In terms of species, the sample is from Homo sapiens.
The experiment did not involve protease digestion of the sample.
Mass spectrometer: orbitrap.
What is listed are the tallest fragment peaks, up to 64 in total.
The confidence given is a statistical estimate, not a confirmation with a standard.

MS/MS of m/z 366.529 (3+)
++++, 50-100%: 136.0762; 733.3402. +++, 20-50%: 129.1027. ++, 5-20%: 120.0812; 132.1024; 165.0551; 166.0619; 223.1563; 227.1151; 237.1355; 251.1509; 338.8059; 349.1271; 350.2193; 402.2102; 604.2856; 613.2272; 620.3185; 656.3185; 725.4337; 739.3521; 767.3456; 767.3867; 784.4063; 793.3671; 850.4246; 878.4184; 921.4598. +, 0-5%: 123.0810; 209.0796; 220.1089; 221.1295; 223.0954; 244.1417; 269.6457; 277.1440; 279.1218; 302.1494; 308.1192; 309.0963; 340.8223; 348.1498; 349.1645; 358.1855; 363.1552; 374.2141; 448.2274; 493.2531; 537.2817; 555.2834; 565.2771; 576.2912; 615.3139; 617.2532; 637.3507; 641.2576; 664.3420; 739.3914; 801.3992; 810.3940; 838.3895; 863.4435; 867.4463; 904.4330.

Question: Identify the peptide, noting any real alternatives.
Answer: KYGRDFQAI (firm)

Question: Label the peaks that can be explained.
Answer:
120.0812  imm(F)
132.1024  y1+
136.0762  imm(Y)
244.1417  b4-H2O++
302.1494  b5-NH3++
448.2274  b7++
620.3185  b5+
739.3914  a6+
767.3867  b6+
878.4184  b7-NH3+
Probably co-isolated: SRTGYVHIY, 3+, precursor 365.86. Ions: b4+ 402.2102, b5+ 565.2771, b6+ 664.3420, b7+ 801.3992